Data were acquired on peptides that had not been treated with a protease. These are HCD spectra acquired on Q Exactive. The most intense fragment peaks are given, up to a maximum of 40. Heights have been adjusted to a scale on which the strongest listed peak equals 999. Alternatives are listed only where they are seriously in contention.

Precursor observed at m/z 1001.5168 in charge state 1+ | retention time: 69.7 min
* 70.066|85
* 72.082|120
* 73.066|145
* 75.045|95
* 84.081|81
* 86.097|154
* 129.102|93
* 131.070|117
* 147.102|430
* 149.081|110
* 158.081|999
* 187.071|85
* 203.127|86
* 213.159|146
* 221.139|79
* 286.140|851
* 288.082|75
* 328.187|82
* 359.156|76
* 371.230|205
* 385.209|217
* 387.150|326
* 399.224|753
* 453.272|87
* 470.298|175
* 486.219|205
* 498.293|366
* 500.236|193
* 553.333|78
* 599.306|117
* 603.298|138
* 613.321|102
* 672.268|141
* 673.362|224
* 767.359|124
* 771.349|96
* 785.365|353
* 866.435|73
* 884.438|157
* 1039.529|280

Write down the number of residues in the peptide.
Number of residues: 10.

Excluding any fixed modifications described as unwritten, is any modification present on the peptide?
None.

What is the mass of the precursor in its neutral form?
1000.510 Da, which is the difference m/z − 1.00728 multiplied by 1.

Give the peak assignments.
{"y6": 603.298, "b2": 187.071, "b3": 286.140, "b4": 399.224, "b5": 498.293, "b6": 613.321, "b8": 785.365, "b9": 884.438, "y5-H2O": 486.219, "b8-H2O": 767.359, "b9-H2O": 866.435, "a4": 371.230, "a5": 470.298, "int. VI": 213.159, "int. DGD": 288.082, "int. IVD": 328.187, "int. IVDG": 385.209, "int. VDGD": 387.150, "immonium V": 72.082, "immonium L/I": 86.097}

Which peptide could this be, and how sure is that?
1. GEVIVDGDVV (99%)

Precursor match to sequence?
The error is +1.8 ppm, given a calculated m/z of 1001.5150.

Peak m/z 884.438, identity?
m/z 884.438: b9, the first 9 residues (GEVIVDGDV), charge 1+.

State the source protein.
Calcium-transporting ATPase type 2C member 1 (ATP2C1, P98194), residues 384 to 393.

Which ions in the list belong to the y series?
y6.